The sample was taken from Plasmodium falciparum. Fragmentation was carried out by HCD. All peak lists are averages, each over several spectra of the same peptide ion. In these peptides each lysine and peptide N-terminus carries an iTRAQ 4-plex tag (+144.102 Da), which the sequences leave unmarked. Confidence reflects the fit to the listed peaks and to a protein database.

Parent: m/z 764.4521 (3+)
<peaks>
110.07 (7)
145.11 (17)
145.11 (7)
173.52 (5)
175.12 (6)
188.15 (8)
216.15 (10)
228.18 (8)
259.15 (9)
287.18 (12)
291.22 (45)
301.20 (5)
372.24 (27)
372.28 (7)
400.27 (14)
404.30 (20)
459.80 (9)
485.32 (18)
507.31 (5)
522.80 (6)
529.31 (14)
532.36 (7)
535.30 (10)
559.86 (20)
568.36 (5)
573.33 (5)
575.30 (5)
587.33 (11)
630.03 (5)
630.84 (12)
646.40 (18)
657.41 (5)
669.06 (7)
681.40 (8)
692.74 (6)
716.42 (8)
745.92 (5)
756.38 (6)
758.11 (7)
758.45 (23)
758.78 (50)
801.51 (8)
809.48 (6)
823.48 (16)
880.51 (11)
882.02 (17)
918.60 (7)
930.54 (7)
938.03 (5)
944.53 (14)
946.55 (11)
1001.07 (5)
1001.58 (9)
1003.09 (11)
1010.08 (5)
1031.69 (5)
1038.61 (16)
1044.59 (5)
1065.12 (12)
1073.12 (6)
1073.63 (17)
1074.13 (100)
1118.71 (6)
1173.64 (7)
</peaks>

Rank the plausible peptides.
{"AALEKENESLKNQLK": "secure, 99%"}

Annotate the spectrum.
145.11: whole tag, 188.15: a(1), 216.15: b(1), 287.18: b(2), 291.22: y(1), 372.28: a(3), 400.27: b(3), 404.30: y(2), 459.80: y(5)++, 522.80: b(7)++, 529.31: b(4), 532.36: y(3), 559.86: y(7)++, 587.33: b(8)++, 630.84: b(9)++, 646.40: y(4), 669.06: y(13)+++, 681.40: y(9)++, 692.74: y(14)+++, 745.92: y(10)++, 758.45: precursor-H2O+++, 758.78: precursor-NH3+++, 801.51: b(5), 823.48: b(11)++, 880.51: b(12)++, 882.02: y(11)++, 918.60: y(5), 938.03: y(12)-NH3++, 944.53: b(13)++, 946.55: y(12)++, 1001.07: b(14)++, 1001.58: b(14)++ isotope, 1003.09: y(13)++, 1031.69: y(6), 1038.61: y(14)++, 1044.59: b(7), 1118.71: y(7), 1173.64: b(8)